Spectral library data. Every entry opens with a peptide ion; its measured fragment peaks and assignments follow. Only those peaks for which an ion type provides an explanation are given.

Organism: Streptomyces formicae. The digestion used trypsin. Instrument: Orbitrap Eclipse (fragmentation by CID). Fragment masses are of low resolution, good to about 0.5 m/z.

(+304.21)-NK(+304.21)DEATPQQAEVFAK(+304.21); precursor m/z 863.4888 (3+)
960.9 999 b12^2
669.5 895 y3
911.4 891 b11^2
1034.5 590 b13^2
1267.7 506 b6
634.3 495 b6^2
522.4 488 y2
1268.7 419 b6 isotope
1070.1 384 b14^2
897.5 383 y5
1321.7 381 y9
670.4 375 y3 isotope
768.5 370 y4
846.4 359 b10^2
451.3 296 y1
968.7 279 y6
661.4 276 y9^2
810.9 225 b9^2
898.4 202 y5 isotope
747.0 194 b8^2
Certainty: 0.99

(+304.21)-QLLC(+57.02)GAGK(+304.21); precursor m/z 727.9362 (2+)
796.4 999 y5
659.5 850 b3
1022.6 847 y7
718.9 745 precursor-H2O^2
909.5 619 y6
546.4 595 b2
819.5 530 b4
508.4 500 y2
433.3 463 b1
947.5 447 b6
636.4 446 y4
451.3 442 y1
1004.6 293 b7
876.5 191 b5
Certainty: 0.99